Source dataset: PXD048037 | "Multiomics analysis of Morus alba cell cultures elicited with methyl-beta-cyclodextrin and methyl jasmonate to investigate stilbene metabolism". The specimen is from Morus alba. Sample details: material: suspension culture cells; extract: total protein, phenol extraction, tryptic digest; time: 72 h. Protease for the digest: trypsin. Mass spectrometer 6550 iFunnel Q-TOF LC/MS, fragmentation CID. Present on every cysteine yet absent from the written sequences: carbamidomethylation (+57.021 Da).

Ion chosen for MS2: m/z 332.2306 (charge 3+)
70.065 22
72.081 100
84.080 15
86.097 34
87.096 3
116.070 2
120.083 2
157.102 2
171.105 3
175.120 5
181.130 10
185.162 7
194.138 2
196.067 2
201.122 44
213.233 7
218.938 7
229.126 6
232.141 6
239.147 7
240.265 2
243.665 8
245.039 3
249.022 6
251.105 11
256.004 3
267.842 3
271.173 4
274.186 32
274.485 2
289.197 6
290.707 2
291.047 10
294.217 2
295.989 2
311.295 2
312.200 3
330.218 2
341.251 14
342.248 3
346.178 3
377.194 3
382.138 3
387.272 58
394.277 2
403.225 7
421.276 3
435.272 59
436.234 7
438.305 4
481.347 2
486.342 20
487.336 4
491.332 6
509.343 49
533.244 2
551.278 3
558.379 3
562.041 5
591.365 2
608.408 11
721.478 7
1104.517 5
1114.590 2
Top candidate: KVLPAVIVR (confidence 99%)
Modifications: none | Molecular formula: C47H87N13O10 | Precursor error: +0.1 ppm | Intensity explained: 56% | Bonds covered: 6 of 8 | Order taken from the database: K1-L3
Identified fragments: P immonium (70.065); V immonium (72.081); K-17 immonium (84.080); L/I immonium (86.097); y1 (175.120); y3^2 (194.138); y2 (274.186); b3 (341.251); y3 (387.272); b4-17 (421.276); b4 (438.305); a5 (481.347); y4 (486.342); b5-18 (491.332); b5 (509.343); b6 (608.408)